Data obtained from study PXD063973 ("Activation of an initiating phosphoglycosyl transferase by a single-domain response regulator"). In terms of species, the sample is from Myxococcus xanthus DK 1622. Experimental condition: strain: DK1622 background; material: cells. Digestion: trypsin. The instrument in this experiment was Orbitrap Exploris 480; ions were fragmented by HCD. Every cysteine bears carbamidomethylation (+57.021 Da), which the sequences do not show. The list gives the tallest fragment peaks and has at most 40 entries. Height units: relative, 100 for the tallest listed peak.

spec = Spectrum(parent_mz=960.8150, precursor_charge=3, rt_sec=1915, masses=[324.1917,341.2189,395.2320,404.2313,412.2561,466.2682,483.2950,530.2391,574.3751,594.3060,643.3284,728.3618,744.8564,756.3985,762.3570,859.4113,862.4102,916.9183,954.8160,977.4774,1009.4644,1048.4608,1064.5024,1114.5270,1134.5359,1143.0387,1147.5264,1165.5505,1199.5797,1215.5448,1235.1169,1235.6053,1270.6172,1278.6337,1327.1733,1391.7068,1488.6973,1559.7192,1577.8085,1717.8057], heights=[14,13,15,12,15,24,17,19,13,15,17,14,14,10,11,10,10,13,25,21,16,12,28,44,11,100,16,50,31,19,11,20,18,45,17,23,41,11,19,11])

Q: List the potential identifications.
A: QVLAALGPLGQDASAPLMVSDHDGQYAR 0.99

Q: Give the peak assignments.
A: {"b3-NH3+": 324.1917, "b3+": 341.2189, "b4-NH3+": 395.2320, "b4+": 412.2561, "b5-NH3+": 466.2682, "b5+": 483.2950, "y5+": 594.3060, "y13++": 744.8564, "y16++": 859.4113, "y17++": 916.9183, "parent-H2O+++": 954.8160, "y19++": 1009.4644, "y9+": 1048.4608, "y21++": 1114.5270, "y22-NH3++": 1134.5359, "y22++": 1143.0387, "y10+": 1147.5264, "y23++": 1199.5797, "y24++": 1235.1169, "y25++": 1270.6172, "y26++": 1327.1733, "y13+": 1488.6973, "y14+": 1559.7192, "y16+": 1717.8057}

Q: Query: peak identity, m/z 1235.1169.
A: m/z 1235.1169 is labelled y24++, which refers to the last 24 residues (ALGPLGQDASAPLMVSDHDGQYAR), charge 2+.

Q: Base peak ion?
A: The ion observed at m/z 1143.0387 is y22++. It represents the last 22 residues (GPLGQDASAPLMVSDHDGQYAR), charge 2+.

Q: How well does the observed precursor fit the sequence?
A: With a calculated m/z of 960.8151, the error comes to -0.1 ppm.

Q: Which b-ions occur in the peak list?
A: b3, b4 and b5.